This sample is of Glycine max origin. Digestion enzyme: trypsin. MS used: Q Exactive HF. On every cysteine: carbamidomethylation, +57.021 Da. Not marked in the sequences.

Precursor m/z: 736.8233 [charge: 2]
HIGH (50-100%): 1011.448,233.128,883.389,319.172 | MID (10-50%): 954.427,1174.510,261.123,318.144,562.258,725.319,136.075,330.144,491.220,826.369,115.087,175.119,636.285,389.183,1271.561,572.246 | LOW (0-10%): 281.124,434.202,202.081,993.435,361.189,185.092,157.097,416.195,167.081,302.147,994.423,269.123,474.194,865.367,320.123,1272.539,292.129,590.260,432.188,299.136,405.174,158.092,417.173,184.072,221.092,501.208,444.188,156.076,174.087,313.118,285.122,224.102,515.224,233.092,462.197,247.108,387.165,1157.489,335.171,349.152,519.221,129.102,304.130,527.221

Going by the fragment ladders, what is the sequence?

Precursor m/z 736.8233, charge 2+, neutral mass 1471.632 Da.

y series (read from the C-terminus; start 19.018, water plus a proton):
y1 175.119: +156.101 = R
y3 319.172: +144.053 = tentatively G + S, order unknown
y4 434.202: +115.030 = D
y5 491.220: +57.018 = G
y6 562.258: +71.038 = A
y7 725.319: +163.061 = Y
y8 826.369: +101.050 = T
y9 883.389: +57.020 = G
y10 954.427: +71.038 = A
y11 1011.448: +57.021 = G
y12 1174.510: +163.062 = Y
y13 1271.561: +97.051 = P
MH+ minus the last y ion: 201.08 = tentatively N + S, order unknown

b fragments, read from the N-terminus, starting with one proton (1.007):
b? 202.081: +201.074 = tentatively N + S, order unknown
b? 299.136: +97.055 = P
b? 462.197: +163.061 = Y
b? 519.221: +57.024 = G
b? 590.260: +71.039 = A

What the steps support is {201.074}PYGAGTYAGD{144.053}R; they leave the rest open.

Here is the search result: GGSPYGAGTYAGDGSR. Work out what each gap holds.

201.074: GGS, 201.075 by calculation
144.053: GS, 144.053 by calculation
The peptide's calculated mass is 1471.633 Da.

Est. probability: 99%
Peak assignments:
m/z 1011.448: y11
m/z 233.128: internal PY-CO
m/z 883.389: y9
m/z 319.172: y3
m/z 954.427: y10
m/z 1174.510: y12
m/z 261.123: internal PY
m/z 318.144: internal PYG
m/z 562.258: y6
m/z 725.319: y7
m/z 136.075: imm. Y
m/z 491.220: y5
m/z 826.369: y8
m/z 175.119: y1
m/z 636.285: y13²⁺
m/z 389.183: internal PYGA
m/z 1271.561: y13
m/z 572.246: b7-H2O
m/z 281.124: b4-H2O
m/z 434.202: y4
m/z 202.081: b3
m/z 993.435: y11-H2O
m/z 185.092: internal SP
m/z 157.097: internal SP-CO
m/z 167.081: internal SP-H2O
m/z 302.147: y3-NH3
m/z 994.423: y11-NH3
m/z 474.194: y5-NH3
m/z 292.129: internal YGA
m/z 590.260: b7
m/z 299.136: b4
m/z 405.174: y8-NH3²⁺
m/z 158.092: y1-NH3
m/z 417.173: y4-NH3
m/z 184.072: b3-H2O
m/z 221.092: internal YG
m/z 501.208: b6-H2O
m/z 444.188: b5-H2O
m/z 174.087: a3
m/z 462.197: b5
m/z 1157.489: y12-NH3
m/z 349.152: internal YGAG
m/z 519.221: b6